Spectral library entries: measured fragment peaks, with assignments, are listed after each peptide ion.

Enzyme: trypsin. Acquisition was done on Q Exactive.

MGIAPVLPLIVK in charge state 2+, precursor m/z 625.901
102.055	118	?
104.054	411	Imm-M
110.072	70	?
115.087	214	?
120.081	744	?
129.103	508	y1-H2O
130.086	220	y1-NH3
132.102	146	?
136.076	999	?
141.102	184	?
143.081	229	?
143.118	175	?
147.113	505	y1
159.091	365	?
169.097	193	?
169.134	498	?
171.113	184	?
173.129	187	?
183.150	313	?
185.129	67	?
187.144	79	?
189.070	838	b2
189.087	126	?
195.076	87	?
197.129	739	?
199.180	115	?
201.123	150	?
211.145	681	?
212.104	111	?
215.139	222	?
217.138	278	?
219.134	317	?
233.165	67	?
244.093	111	?
244.165	77	?
246.181	74	y2
259.123	190	?
268.165	63	int APV
274.159	86	a3
283.141	97	?
292.166	82	?
294.182	91	?
302.154	542	b3
310.212	326	int PVL
324.229	545	int LPL
334.140	74	?
343.223	271	?
376.188	110	?
384.151	84	?
407.268	109	int PVLP
423.297	238	int VLPL
437.311	92	int LPLI
439.807	101	y8 2+
442.446	91	?
520.351	212	int PVLPL
569.404	878	y5
621.305	96	?
633.435	83	int PVLPLI
682.485	275	y6
855.420	78	?
878.605	389	y8
879.595	86	?
950.655	72	?
1174.056	66	?
How sure: very strong

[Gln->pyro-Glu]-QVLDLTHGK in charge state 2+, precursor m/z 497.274
110.072	753	Imm-H
120.081	157	?
129.103	358	y1-H2O
130.087	59	y1-NH3
136.076	250	?
138.091	48	?
141.103	31	?
147.113	74	y1
155.118	35	?
157.134	30	?
158.093	33	?
167.093	61	int HG-CO
169.097	40	?
175.119	104	?
183.113	932	a2
185.165	26	?
186.124	72	y2-H2O
187.108	37	y2-NH3
195.088	276	int HG
201.124	282	int LD-CO
204.135	355	y2
211.109	77	b2
213.099	96	?
222.088	44	?
227.103	45	?
229.119	403	int LD
239.114	297	int TH
246.156	44	?
249.160	39	?
278.166	31	y5 2+
288.203	89	?
296.136	56	int THG
296.197	50	a3
314.146	38	?
323.184	100	y3-H2O
330.168	32	int DLT
334.188	42	int LTH-H2O
341.193	761	y3
352.200	81	int LTH
363.179	63	?
389.194	64	?
409.219	33	int LTHG
424.229	60	y4-H2O
432.260	36	?
439.223	178	b4
442.242	573	y4
449.218	74	?
467.226	92	int DLTH
514.298	70	?
524.250	79	?
537.315	67	y5-H2O
542.259	43	?
555.329	467	y5
561.300	53	?
647.376	150	?
652.343	113	y6-H2O
653.337	62	y6-NH3
670.353	999	y6
674.381	24	?
765.424	50	y7-H2O
783.440	259	y7
785.422	129	?
808.437	25	?
865.460	118	?
How sure: very strong

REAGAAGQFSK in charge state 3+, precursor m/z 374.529
101.070	246	Imm-Q
110.072	122	?
112.087	97	Imm-R-NH3
115.087	99	?
120.082	343	Imm-F
129.066	153	int AG
129.103	621	y1-H2O
130.087	335	y1-NH3
136.075	33	?
147.113	434	y1
157.109	58	?
158.093	25	int GQ-CO
169.061	98	?
173.091	25	?
173.129	86	?
175.119	130	?
186.088	346	int GQ
199.108	43	?
207.113	26	int FS-CO
216.135	78	y2-H2O
234.146	446	y2
235.108	45	int FS
241.131	157	?
246.182	73	?
257.125	112	int AGQ
258.154	24	a2
269.125	90	b2-NH3
286.012	79	?
286.151	125	b2
288.202	40	?
289.005	80	?
329.194	89	a3
333.155	25	int GQF
356.069	37	?
357.190	188	b3
359.169	35	?
363.206	30	y3-H2O
369.187	45	?
381.215	363	y3
386.216	297	a4
397.182	33	b4-NH3
402.220	33	?
414.211	927	b4
440.223	96	?
443.288	34	?
457.254	999	a5
458.330	33	?
485.248	891	b5
491.263	27	y4-H2O
492.249	87	y4-NH3
501.286	50	?
509.272	29	y4
528.287	128	a6
546.341	95	?
549.265	38	y5-NH3
556.282	57	b6
566.294	420	y5
573.009	229	?
575.006	291	?
613.299	32	b7
637.329	147	y6
648.098	30	?
713.133	94	?
715.130	98	?
How sure: very strong

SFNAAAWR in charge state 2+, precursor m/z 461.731
103.055	10	?
112.088	19	Imm-R-NH3
113.071	15	?
115.087	12	int AA-CO
116.071	16	?
119.050	52	?
120.081	306	Imm-F
129.102	26	?
132.081	13	?
136.076	740	?
141.066	20	?
143.081	12	int AA
147.044	15	?
158.092	99	y1-NH3
159.076	20	?
162.092	118	?
175.119	274	y1
186.087	67	int NA
187.071	17	?
187.087	10	?
187.144	11	?
207.113	999	a2
215.139	12	?
217.097	15	b2-H2O
233.129	17	?
235.108	96	b2
257.125	61	int NAA
262.118	25	int FN
268.167	12	?
270.109	23	?
271.177	34	?
287.154	43	?
288.119	14	?
288.203	13	?
317.176	120	?
328.160	45	int NAAA
344.172	122	y2-NH3
349.151	18	b3
359.028	41	?
359.172	16	?
361.199	50	y2
383.192	25	?
384.261	12	?
401.287	16	?
415.209	39	y3-NH3
432.236	121	y3
457.253	14	?
502.338	41	?
503.273	169	y4
573.372	164	?
574.304	166	y5
653.283	60	?
671.320	118	y6-NH3
688.350	396	y6
742.413	16	?
759.436	133	?
How sure: very strong

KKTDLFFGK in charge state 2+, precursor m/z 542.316
101.071	95	?
101.108	42	a1
102.056	43	?
110.072	123	?
115.087	23	?
120.081	239	Imm-F
129.103	999	y1-H2O
130.066	62	?
130.087	151	y1-NH3
133.061	276	?
136.076	61	?
141.103	27	?
147.113	194	y1
155.082	19	?
159.078	20	?
169.097	42	?
175.119	44	?
186.124	71	y2-H2O
187.071	58	?
187.108	18	y2-NH3
204.098	56	?
204.135	219	y2
217.082	42	?
228.135	34	b4-H2O 2+
240.134	29	?
242.187	18	?
244.166	17	?
253.168	20	?
257.197	56	b2
267.150	17	?
270.193	18	?
275.208	29	?
298.139	26	?
317.176	64	?
330.166	97	int TDL
333.190	20	y3-H2O
351.203	163	y3
382.207	19	?
414.237	70	?
441.265	21	?
442.555	21	?
442.607	20	?
498.272	65	y4
502.215	60	?
512.323	29	?
555.363	31	?
583.356	282	?
605.331	21	?
611.356	45	y5
654.429	115	?
682.429	239	?
685.423	35	?
726.383	28	y6
733.422	17	b6
782.484	78	?
809.425	19	y7-H2O
810.483	196	?
827.425	163	y7
853.527	142	?
881.512	56	?
896.411	19	?
924.557	117	?
955.545	29	?
956.518	30	?
How sure: very strong

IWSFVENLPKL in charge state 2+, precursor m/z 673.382
101.072	21	?
113.108	190	?
118.066	23	?
120.081	311	Imm-F
129.067	108	?
129.103	449	?
130.087	37	?
132.081	240	?
136.076	110	?
141.103	999	?
147.113	66	?
159.092	573	Imm-W
169.075	23	?
170.061	34	?
173.128	25	?
175.119	25	?
183.113	22	?
187.087	234	?
200.138	33	?
201.124	29	?
207.114	94	?
219.114	24	?
219.148	31	?
226.156	455	?
227.156	65	?
228.135	23	?
229.120	84	?
233.163	31	?
235.109	162	?
244.094	55	?
244.166	30	?
247.146	26	?
259.123	389	?
260.140	160	?
260.198	121	y2
272.176	396	a2
288.135	99	?
293.398	22	?
294.181	59	?
300.171	154	b2
315.164	20	?
334.178	81	int SFV
339.238	21	y3-H2O
343.163	112	int VEN
357.180	39	int ENL
357.250	608	y3
358.178	26	?
359.171	27	?
387.198	25	?
403.175	36	?
445.213	26	?
463.222	51	int SFVE
470.334	67	y4
584.374	54	y5
603.318	24	?
690.345	51	?
713.422	42	y6
766.802	27	?
812.492	33	y7
813.485	29	?
1046.589	215	y9
1056.556	31	?
1196.188	39	?
1300.362	35	?
How sure: very strong